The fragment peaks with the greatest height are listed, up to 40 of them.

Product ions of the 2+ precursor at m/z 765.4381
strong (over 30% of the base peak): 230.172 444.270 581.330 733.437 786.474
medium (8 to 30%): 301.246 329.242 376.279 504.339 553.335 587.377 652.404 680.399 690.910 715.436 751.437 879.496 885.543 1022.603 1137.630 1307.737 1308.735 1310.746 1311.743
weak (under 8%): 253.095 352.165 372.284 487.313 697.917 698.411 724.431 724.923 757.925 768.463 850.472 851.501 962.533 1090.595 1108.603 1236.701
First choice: [TMT6plex]-VDHVAQM[Oxidation]QK[TMT6plex]
Assignment confidence: 0.99
Close rivals: -
Chemical formula: C60[13C]8H114N16[15N]2O19S; Monoisotopic mass: 1528.8437 Da; Precursor mass error: +11.7 ppm; Intensity explained: 81%; Cleavages seen: 8 of 8; Source protein: Uncharacterized protein (Dhaf_2700, B8FWB4); Protein's organism: Desulfitobacterium hafniense; Neutral mass: 1528.862 Da; Residues whose order the peaks leave open: none
Peak annotations:
376.28: y1
504.34: y2
850.47: y5
329.24: b1
444.27: b2
581.33: b3
680.40: b4
751.44: b5
879.50: b6
487.31: y2-NH3
587.38: y3-CH4SO
715.44: y4-CH4SO
786.47: y5-CH4SO
885.54: y6-CH4SO
1022.60: y7-CH4SO
1137.63: y8-CH4SO
962.53: b7-CH4SO
1090.60: b8-CH4SO
301.25: a1
553.34: a3
652.40: a4
851.50: a6
733.44: precursor-CH4SO++
352.17: int. DHV
230.17: cleaved tag

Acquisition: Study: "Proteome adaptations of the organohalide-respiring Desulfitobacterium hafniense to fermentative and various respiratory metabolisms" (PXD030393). Material from Desulfitobacterium hafniense DCB-2 was analysed. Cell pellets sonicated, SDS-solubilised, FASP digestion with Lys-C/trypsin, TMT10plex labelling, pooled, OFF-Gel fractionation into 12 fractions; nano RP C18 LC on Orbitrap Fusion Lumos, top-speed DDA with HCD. Sample conditions: strain: DCB-2; material: cells; extract: OFF-Gel peptide fraction; fraction: 09. Cleavage enzyme: trypsin. Spectra from Orbitrap Fusion Lumos, fragmentation method HCD.